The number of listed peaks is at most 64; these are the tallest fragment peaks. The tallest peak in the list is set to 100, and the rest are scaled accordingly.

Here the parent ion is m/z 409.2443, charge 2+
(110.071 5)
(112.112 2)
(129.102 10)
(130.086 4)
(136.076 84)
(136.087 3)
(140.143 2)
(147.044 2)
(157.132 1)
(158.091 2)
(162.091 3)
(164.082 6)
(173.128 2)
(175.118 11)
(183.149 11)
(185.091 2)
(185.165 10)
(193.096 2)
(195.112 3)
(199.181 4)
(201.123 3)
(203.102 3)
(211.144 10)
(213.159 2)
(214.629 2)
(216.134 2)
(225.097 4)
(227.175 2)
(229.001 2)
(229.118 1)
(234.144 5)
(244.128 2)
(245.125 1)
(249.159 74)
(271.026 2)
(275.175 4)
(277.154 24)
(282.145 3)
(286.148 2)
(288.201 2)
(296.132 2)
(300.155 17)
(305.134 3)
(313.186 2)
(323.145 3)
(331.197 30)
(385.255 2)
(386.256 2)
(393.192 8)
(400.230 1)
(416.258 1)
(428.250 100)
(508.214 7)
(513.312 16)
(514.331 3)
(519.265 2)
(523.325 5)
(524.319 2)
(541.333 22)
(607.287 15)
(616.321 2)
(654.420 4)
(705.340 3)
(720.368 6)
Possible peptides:
#1 YLLPPSK 99%
Modifications: none
Error: -0.6 ppm
Explained intensity: 70%
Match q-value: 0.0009
Protein's organism: Mus musculus
Precursor neutral mass: 816.474 Da
Stretches of unproven order: S6-K7
Assigned peaks: {"129.102": "y1-H2O", "130.086": "y1-NH3", "136.076": "imm. Y", "183.149": "int(LP-CO)", "185.091": "int(PS)", "195.112": "int(PP)", "199.181": "int(LL-CO)", "211.144": "int(LP)", "214.629": "y4^2", "216.134": "y2-H2O", "227.175": "int(LL)", "234.144": "y2", "249.159": "a2", "277.154": "b2", "282.145": "int(PPS)", "313.186": "y3-H2O", "331.197": "y3", "428.250": "y4", "523.325": "y5-H2O", "541.333": "y5", "654.420": "y6"}

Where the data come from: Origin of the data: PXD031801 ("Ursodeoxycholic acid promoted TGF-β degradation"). The sample is from Mus musculus. The protein sample was treated with trypsin for digestion. Instrument: Orbitrap Fusion Lumos, HCD.